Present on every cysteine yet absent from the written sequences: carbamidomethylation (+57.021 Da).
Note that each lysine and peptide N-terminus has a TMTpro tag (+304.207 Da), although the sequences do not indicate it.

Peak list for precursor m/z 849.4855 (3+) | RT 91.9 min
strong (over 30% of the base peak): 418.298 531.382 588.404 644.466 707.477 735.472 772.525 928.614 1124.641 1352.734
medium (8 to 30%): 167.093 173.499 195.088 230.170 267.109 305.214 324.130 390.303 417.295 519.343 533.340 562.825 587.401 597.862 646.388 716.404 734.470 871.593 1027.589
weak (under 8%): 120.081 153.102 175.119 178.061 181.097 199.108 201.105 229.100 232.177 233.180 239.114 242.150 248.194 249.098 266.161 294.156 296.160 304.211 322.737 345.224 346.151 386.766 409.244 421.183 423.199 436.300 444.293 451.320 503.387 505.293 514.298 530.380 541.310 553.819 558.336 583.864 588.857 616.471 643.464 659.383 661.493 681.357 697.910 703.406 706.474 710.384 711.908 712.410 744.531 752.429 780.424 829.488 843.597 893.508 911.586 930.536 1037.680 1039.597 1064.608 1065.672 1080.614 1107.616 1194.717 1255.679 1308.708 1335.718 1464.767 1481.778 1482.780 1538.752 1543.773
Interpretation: LLIQVGHEPMPPTLGTNVLGR (near certain, 99%)
PTMs: only the fixed ones
Calculated monoisotopic mass: 2545.4375 Da
Precursor mass error: -1.1 ppm
Intensity explained: 69%
Bond coverage: 19 of 20
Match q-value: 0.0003
Protein match: Mitochondrial carrier homolog 1 (Mtch1, B0BN30)
Protein positions: 104-124
Species: Rattus norvegicus
Measured neutral mass: 2545.435 Da
Peak labels: 175.119: y1, 345.224: y3, 444.293: y4, 558.336: y5, 659.383: y6, 716.404: y7, 829.488: y8, 930.536: y9, 1027.589: y10, 514.298: y10²⁺, 1124.641: y11, 562.825: y11²⁺, 1255.679: y12, 1352.734: y13, 1481.778: y14, 710.384: y20³⁺, 418.298: b1, 531.382: b2, 644.466: b3, 772.525: b4, 871.593: b5, 928.614: b6, 1065.672: b7, 533.340: b7²⁺, 1194.717: b8, 597.862: b8²⁺, 646.388: b9²⁺, 711.908: b10²⁺, 541.310: y5-NH3, 505.293: y10-H2O²⁺, 1107.616: y11-NH3, 553.819: y11-H2O²⁺, 1335.718: y13-NH3, 911.586: b6-NH3, 588.857: b8-H2O²⁺, 390.303: a1, 503.387: a2, 616.471: a3, 744.531: a4, 843.597: a5, 1037.680: a7, 167.093: internal GH-CO, 181.097: internal PT-H2O, 195.088: internal GH, 199.108: internal PT, 201.105: internal PM-CO, 229.100: internal PM, 239.114: internal HE-CO, 242.150: internal IQ, 249.098: internal HE-H2O, 267.109: internal HE, 294.156: internal VGH, 296.160: internal PPT, 324.130: internal GHE, 409.244: internal PPTL, 421.183: internal GHEP, 423.199: internal VGHE, 305.214: intact tag, 712.410: b10²⁺ 13C, 1482.780: y14 13C

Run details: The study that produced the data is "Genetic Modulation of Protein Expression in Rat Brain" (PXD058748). The sample was obtained from Rattus norvegicus. Sample conditions: material: whole brain. The digestion used trypsin. Acquisition: HCD on Orbitrap Fusion.